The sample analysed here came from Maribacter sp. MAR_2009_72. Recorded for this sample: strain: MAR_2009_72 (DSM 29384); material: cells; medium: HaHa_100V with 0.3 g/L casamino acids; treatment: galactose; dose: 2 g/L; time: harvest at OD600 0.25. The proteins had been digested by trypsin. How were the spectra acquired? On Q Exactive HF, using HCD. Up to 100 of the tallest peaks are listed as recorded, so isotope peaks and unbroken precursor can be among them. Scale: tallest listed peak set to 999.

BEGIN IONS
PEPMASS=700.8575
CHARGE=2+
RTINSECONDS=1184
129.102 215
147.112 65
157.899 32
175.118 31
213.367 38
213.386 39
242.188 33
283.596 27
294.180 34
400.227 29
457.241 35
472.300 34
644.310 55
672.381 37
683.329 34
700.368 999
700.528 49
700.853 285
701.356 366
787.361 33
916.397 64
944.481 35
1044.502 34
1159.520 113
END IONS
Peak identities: 147.112 = y1 +K, 294.180 = y2 +F, 457.241 = y3 +Y, 787.361 = y6 +QSD, 916.397 = y7 +E, 1044.502 = y8 +K, 1159.520 = y9 +D, 644.310 = y10++ +K, 242.188 = b2 +IK, 944.481 = b8, 129.102 = y1-H2O, 700.853 = precursor++, 701.356 = precursor++ M+1
Assignment: IKDKEQSDYFK
Est. probability: 99%
PTMs: none
Chemical formula: C63H97N15O21
Monoisotopic mass: 1399.6983 Da
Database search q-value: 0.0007
Measured neutral mass: 1399.700 Da